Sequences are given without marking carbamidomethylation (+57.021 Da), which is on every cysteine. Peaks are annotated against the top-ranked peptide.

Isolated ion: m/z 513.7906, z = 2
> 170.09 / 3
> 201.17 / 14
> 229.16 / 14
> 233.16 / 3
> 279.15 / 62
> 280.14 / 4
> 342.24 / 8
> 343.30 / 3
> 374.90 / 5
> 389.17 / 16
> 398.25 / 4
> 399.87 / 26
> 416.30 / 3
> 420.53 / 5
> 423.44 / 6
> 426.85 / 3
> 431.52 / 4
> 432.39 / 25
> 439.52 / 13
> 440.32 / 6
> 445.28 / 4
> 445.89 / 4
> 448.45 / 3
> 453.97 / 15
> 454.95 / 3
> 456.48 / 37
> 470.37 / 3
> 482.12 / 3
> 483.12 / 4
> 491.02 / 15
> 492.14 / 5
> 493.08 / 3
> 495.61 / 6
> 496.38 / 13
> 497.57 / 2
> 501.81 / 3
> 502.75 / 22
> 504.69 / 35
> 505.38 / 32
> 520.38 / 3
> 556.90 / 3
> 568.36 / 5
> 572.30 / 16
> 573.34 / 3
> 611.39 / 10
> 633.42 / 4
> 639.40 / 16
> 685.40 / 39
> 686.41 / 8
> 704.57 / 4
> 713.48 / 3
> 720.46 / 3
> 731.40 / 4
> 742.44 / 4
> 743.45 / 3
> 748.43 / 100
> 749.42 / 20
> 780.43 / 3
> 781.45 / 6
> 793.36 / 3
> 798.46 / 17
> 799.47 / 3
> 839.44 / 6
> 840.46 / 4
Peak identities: 748.43 is b6; 279.15 is y2; 685.40 is y5; 456.48 is y7^2; 504.69 is precursor-H2O^2; 399.87 is y6^2; 749.42 is b6+i; 798.46 is y6; 572.30 is y4; 229.16 is b2; 201.17 is a2; 611.39 is b5; 686.41 is y5+i; 342.24 is b3; 781.45 is y6-NH3; 731.40 is b6-NH3; 398.25 is y3-H2O; 799.47 is y6+i; 416.30 is y3; 573.34 is y4+i; 720.46 is a6; 780.43 is y6-H2O
Candidates:
#1 DLIIRHPY, 99%
Mods: none
Formula: C48H75N13O12
Precursor mass error: +0.8 ppm
Backbone bonds with an ion: 6 of 7
Protein's organism: Homo sapiens
Neutral mass: 1025.567 Da
Residues whose order the peaks leave open: P7-Y8

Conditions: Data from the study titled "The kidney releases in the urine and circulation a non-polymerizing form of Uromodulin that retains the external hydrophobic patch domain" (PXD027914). Taxon: Homo sapiens. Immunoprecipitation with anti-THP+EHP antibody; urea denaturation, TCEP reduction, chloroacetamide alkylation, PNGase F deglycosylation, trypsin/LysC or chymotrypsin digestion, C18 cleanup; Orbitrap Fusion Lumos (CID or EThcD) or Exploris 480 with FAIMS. Digestion was done with chymotrypsin. Fragmented using CID. Low-resolution MS/MS; allow 0.5 m/z on fragment masses.